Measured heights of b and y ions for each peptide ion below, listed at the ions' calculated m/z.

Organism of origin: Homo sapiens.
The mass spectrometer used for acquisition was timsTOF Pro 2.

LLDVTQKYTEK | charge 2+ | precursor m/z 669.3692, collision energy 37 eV
227.175 | 100 = b2;
342.202 | 70 = b3;
441.271 | 33 = b4;
540.266 | 70 = y4;
542.318 | 26 = b5;
668.361 | 62 = y5;
670.377 | 17 = b6;
796.420 | 12 = y6;
897.468 | 29 = y7;
961.535 | 27 = b8;
996.536 | 25 = y8;
1062.583 | 13 = b9;
1111.563 | 27 = y9;
1191.626 | 75 = b10;
1224.647 | 24 = y10

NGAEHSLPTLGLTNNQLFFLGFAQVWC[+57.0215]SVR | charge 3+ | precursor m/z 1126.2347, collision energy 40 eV
274.187 | 18 = y2;
361.219 | 51 = y3;
467.732 | 16 = y7(2+);
521.250 | 54 = y4;
539.270 | 31 = b11(2+);
576.785 | 19 = y9(2+);
595.812 | 61 = b12(2+);
596.242 | 19 = b6;
646.336 | 16 = b13(2+);
661.837 | 87 = y11(2+);
707.329 | 94 = y5;
709.326 | 34 = b7;
735.372 | 60 = y12(2+);
806.379 | 36 = b8;
806.398 | 33 = y6;
808.906 | 66 = y13(2+);
824.408 | 33 = b16(2+);
880.950 | 87 = b17(2+);
907.427 | 37 = b9;
934.456 | 93 = y7;
954.484 | 78 = b18(2+);
1005.493 | 64 = y8;
1020.511 | 30 = b10;
1028.018 | 100 = b19(2+);
1084.560 | 94 = b20(2+);
1113.071 | 81 = b21(2+);
1152.562 | 94 = y9;
1186.605 | 45 = b22(2+);
1190.616 | 81 = b12;
1209.583 | 18 = y10;
1222.124 | 58 = b23(2+);
1286.153 | 49 = b24(2+);
1286.162 | 64 = y22(2+);
1291.664 | 55 = b13;
1322.667 | 15 = y11;
1335.687 | 57 = b25(2+);
1405.707 | 43 = b14;
1428.727 | 70 = b26(2+);
1434.747 | 15 = y25(2+);
1469.736 | 82 = y12;
1508.742 | 36 = b27(2+);
1616.804 | 37 = y13

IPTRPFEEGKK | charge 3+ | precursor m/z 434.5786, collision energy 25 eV
332.229 | 27 = y3;
546.296 | 75 = y9(2+);
590.314 | 45 = y5;
594.822 | 100 = y10(2+);
834.436 | 47 = y7

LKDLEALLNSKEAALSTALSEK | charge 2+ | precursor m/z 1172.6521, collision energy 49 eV
363.187 | 24 = y3;
599.340 | 100 = b5;
648.356 | 86 = y6;
670.377 | 20 = b6;
783.461 | 56 = b7

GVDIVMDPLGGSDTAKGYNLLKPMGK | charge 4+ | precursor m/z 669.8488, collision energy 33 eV
272.124 | 51 = b3;
335.175 | 100 = y3;
385.208 | 25 = b4;
432.228 | 75 = y4;
484.277 | 40 = b5;
560.323 | 89 = y5;
615.317 | 78 = b6;
624.860 | 96 = y11(2+);
710.903 | 47 = y13(2+);
786.491 | 49 = y7;
868.954 | 18 = y17(2+);
974.022 | 53 = y19(2+);
1031.536 | 100 = y20(2+);
1054.524 | 18 = b11;
1120.618 | 49 = y10;
1141.556 | 47 = b12;
1248.713 | 18 = y11

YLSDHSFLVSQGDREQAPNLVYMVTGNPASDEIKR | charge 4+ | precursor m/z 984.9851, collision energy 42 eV
303.214 | 100 = y2;
374.203 | 66 = y6(2+);
416.298 | 11 = y3;
458.248 | 35 = y8(2+);
515.270 | 28 = y9(2+);
543.781 | 12 = y10(2+);
594.304 | 55 = y11(2+);
616.273 | 25 = b5;
639.312 | 57 = b11(2+);
643.839 | 15 = y12(2+);
703.305 | 11 = b6;
709.359 | 49 = y13(2+);
818.437 | 52 = y7;
915.489 | 39 = y8;
963.457 | 44 = b8;
967.456 | 29 = b17(2+);
1002.515 | 45 = y18(2+);
1029.532 | 12 = y9;
1062.526 | 39 = b9;
1073.003 | 37 = b19(2+);
1086.554 | 38 = y10;
1129.545 | 26 = b20(2+);
1179.080 | 47 = b21(2+);
1187.601 | 49 = y11;
1260.611 | 60 = b22(2+);
1330.658 | 63 = y24(2+);
1375.666 | 57 = b24(2+);
1417.710 | 25 = y13;
1511.722 | 22 = b27(2+);
1605.766 | 39 = b14

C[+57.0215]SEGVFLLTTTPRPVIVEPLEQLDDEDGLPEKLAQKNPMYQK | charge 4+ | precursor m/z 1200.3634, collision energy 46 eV
248.070 | 79 = b2;
434.134 | 100 = b4;
533.202 | 34 = b5;
787.922 | 34 = y13(2+);
793.355 | 61 = b7;
1000.530 | 16 = b18(2+);
1107.562 | 13 = y9;
1209.582 | 29 = b11;
1400.197 | 36 = y24(2+)

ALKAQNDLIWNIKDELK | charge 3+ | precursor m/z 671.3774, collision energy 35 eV
260.197 | 8 = y2;
371.198 | 100 = b7(2+);
384.261 | 38 = b4;
389.239 | 19 = y3;
430.248 | 14 = y7(2+);
504.266 | 51 = y4;
512.319 | 20 = b5;
523.287 | 25 = y8(2+);
577.322 | 8 = b10(2+);
579.830 | 49 = y9(2+);
632.361 | 18 = y5;
634.343 | 17 = b11(2+);
636.372 | 27 = y10(2+);
741.389 | 9 = b7;
745.445 | 21 = y6;
750.906 | 48 = y12(2+);
850.454 | 9 = y14(2+);
854.473 | 38 = b8;
859.488 | 9 = y7;
876.968 | 35 = b15(2+);
914.502 | 64 = y15(2+);
967.557 | 49 = b9;
1045.568 | 31 = y8;
1158.652 | 31 = y9;
1267.679 | 8 = b11

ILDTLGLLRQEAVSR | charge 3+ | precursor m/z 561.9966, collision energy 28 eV
361.219 | 54 = y3;
432.257 | 14 = y4;
561.299 | 19 = y5;
564.828 | 91 = y10(2+);
621.370 | 20 = y11(2+);
671.894 | 54 = y12(2+);
711.919 | 19 = b13(2+);
729.407 | 100 = y13(2+);
785.949 | 31 = y14(2+)

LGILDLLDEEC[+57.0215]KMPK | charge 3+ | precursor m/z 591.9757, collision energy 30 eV
244.166 | 46 = y2;
284.197 | 32 = b3;
375.206 | 20 = y3;
461.212 | 62 = y7(2+);
503.301 | 22 = y4;
512.308 | 41 = b5;
518.726 | 48 = y8(2+);
575.268 | 46 = y9(2+);
625.392 | 9 = b6;
631.810 | 10 = y10(2+);
663.332 | 43 = y5;
689.323 | 52 = y11(2+);
745.865 | 96 = y12(2+);
792.374 | 38 = y6;
802.407 | 23 = y13(2+);
830.918 | 59 = y14(2+);
921.417 | 9 = y7;
1036.444 | 100 = y8;
1149.528 | 73 = y9;
1262.612 | 20 = y10;
1377.639 | 8 = y11;
1490.723 | 18 = y12

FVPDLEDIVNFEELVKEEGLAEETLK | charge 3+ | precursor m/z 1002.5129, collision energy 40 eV
361.245 | 21 = y3;
490.287 | 36 = y4;
572.308 | 19 = b5;
623.830 | 83 = y11(2+);
690.367 | 50 = y6;
860.472 | 45 = y8;
1039.039 | 100 = y18(2+);
1073.533 | 60 = b18(2+);
1153.094 | 21 = y20(2+);
1217.615 | 48 = y21(2+);
1246.652 | 55 = y11;
1274.157 | 21 = y22(2+);
1331.671 | 79 = y23(2+);
1380.197 | 93 = y24(2+);
1547.726 | 41 = b13;
1587.848 | 47 = y14

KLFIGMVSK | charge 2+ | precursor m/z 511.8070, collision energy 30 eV
234.145 | 100 = y2;
242.186 | 57 = b2;
333.213 | 29 = y3;
464.254 | 29 = y4;
502.339 | 19 = b4;
521.275 | 44 = y5;
634.359 | 39 = y6;
690.401 | 9 = b6;
781.428 | 38 = y7;
876.501 | 35 = b8;
894.512 | 11 = y8

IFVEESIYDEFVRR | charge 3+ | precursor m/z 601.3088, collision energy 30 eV
353.703 | 52 = y5(2+);
360.228 | 86 = b3;
430.288 | 67 = y3;
492.749 | 12 = y7(2+);
592.807 | 40 = y9(2+);
706.399 | 27 = y5;
721.849 | 61 = y11(2+);
771.383 | 100 = y12(2+);
821.426 | 15 = y6;
844.918 | 30 = y13(2+);
984.490 | 14 = y7;
1313.648 | 62 = y10